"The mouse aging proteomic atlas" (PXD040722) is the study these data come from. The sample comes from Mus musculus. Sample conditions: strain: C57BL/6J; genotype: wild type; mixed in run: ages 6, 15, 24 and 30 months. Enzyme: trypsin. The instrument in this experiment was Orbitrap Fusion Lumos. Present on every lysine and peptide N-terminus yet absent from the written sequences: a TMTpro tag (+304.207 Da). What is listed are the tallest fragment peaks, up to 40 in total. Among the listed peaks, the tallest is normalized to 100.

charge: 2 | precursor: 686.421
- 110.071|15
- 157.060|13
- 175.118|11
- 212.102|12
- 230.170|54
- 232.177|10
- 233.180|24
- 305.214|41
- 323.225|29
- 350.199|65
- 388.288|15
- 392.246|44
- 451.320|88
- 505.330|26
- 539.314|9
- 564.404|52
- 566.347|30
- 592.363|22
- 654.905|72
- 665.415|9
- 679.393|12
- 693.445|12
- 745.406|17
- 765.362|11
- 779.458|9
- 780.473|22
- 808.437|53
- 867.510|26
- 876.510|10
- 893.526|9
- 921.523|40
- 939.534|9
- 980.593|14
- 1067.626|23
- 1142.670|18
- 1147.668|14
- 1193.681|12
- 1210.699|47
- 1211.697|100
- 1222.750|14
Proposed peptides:
  SLSSELK: near certain
Modified residues: only the fixed ones; Molecular formula: C48[13C]14H108N10[15N]4O19; Calculated mass: 1370.8266 Da; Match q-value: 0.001; Protein: Trafficking protein particle complex 8 (Trappc8, A0A286YCX6); Species: Mus musculus; Observed mass: 1370.827 Da
Labelled peaks: 451.32 -> y1; 564.40 -> y2; 693.45 -> y3; 780.47 -> y4; 867.51 -> y5; 980.59 -> y6; 392.25 -> b1; 505.33 -> b2; 592.36 -> b3; 679.39 -> b4; 808.44 -> b5; 921.52 -> b6; 893.53 -> a6; 305.21 -> cleaved tag